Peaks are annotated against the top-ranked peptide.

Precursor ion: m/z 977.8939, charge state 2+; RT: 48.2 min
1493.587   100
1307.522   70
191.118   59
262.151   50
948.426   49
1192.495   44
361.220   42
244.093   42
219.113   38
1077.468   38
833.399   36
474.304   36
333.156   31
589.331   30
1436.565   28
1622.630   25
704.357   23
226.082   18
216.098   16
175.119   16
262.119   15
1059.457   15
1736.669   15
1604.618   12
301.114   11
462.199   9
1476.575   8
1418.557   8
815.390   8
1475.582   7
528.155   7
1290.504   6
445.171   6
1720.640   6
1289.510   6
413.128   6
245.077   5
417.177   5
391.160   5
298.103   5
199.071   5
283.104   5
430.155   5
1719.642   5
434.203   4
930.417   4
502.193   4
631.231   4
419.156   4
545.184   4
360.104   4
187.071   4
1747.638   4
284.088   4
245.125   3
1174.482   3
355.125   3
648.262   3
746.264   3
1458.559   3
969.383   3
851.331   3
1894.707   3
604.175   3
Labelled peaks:
y1: 175.119
y2: 262.151
y3: 361.220
y4: 474.304
y5: 589.331
y6: 704.357
y7: 833.399
y8: 948.426
y9: 1077.468
y10: 1192.495
y11: 1307.522
y12: 1436.565
y13: 1493.587
y14: 1622.630
y15: 1736.669
b2: 219.113
b3: 333.156
b4: 462.199
b6: 648.262
y2-NH3: 245.125
y7-H2O: 815.390
y8-H2O: 930.417
y9-H2O: 1059.457
y10-H2O: 1174.482
y11-H2O: 1289.510
y11-NH3: 1290.504
y12-H2O: 1418.557
y13-H2O: 1475.582
y14-H2O: 1604.618
y15-NH3: 1719.642
b4-NH3: 445.171
b5-NH3: 502.193
b6-NH3: 631.231
b7-NH3: 746.264
a2: 191.118
a4: 434.203
precursor-NH3++: 969.383
internal EG: 187.071
internal NE-CO: 216.098
internal NE-H2O: 226.082
internal NE: 244.093
internal ED: 245.077
internal FN: 262.119
internal NEG-H2O: 283.104
internal NEG: 301.114
internal EDD: 360.104
internal FNE: 391.160
internal NEGE: 430.155
y13-H2O isotope: 1476.575
y15-NH3 isotope: 1720.640
Peptide call: AFNEGEDDEDEDDIVSR (near certain)
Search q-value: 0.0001; Protein match: SNF7 family protein (EHI_194400, C4LZV3); Location: 226-242; Species: Entamoeba histolytica; Measured neutral mass: 1953.773 Da; Order not fixed by the main ion series: A1-F2

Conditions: The sample is from Entamoeba histolytica HM-1:IMSS. The sample: strain: HM-1:IMSS; material: trophozoites; genotype: HA-EhRacM overexpression; treatment: DSP crosslinking; medium: BIS medium; extract: anti-HA co-immunoprecipitation eluate. The sample was digested using trypsin. The instrument used was Orbitrap Fusion Lumos.